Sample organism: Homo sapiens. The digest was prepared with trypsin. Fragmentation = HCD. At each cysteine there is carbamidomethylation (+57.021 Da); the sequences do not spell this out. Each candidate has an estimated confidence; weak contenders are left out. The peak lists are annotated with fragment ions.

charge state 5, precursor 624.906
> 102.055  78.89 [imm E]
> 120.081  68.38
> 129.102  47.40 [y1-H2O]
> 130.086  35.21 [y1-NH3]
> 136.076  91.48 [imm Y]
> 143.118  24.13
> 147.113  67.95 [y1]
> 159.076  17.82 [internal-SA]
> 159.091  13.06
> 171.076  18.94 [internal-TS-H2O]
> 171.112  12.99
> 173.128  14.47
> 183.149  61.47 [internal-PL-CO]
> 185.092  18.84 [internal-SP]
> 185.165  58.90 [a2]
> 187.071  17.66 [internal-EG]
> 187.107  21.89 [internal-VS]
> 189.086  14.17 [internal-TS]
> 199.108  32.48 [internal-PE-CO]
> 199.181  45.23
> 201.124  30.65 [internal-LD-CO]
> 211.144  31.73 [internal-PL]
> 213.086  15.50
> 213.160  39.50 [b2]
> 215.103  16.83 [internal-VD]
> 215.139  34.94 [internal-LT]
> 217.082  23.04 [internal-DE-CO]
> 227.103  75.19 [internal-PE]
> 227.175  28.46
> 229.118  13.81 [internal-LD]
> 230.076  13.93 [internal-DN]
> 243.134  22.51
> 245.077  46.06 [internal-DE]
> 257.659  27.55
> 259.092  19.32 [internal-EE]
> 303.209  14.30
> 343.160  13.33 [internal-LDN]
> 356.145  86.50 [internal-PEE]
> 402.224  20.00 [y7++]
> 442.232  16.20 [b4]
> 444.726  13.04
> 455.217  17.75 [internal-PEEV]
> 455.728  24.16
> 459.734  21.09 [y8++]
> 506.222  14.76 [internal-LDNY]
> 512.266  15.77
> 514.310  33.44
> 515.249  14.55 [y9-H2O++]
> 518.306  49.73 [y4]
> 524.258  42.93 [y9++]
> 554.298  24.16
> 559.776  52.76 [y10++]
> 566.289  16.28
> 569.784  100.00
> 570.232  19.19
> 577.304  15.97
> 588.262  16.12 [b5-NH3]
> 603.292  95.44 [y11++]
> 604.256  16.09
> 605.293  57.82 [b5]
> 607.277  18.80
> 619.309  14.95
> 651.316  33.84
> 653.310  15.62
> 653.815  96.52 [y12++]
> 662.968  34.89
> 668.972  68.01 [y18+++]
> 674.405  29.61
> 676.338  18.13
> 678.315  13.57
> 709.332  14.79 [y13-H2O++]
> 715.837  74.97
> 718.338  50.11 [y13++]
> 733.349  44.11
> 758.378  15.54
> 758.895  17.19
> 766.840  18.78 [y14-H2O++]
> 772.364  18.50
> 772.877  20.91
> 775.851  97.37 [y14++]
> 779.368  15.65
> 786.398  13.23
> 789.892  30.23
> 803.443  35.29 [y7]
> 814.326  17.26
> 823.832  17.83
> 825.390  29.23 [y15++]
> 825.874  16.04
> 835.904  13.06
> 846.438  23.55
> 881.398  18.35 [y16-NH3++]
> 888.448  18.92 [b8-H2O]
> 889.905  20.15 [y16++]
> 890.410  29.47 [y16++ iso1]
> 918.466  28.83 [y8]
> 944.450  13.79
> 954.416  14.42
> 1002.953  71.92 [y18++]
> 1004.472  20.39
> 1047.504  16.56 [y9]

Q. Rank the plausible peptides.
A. VLDNYLTSPLPEEVDETSAEDEGVSQRK - almost certain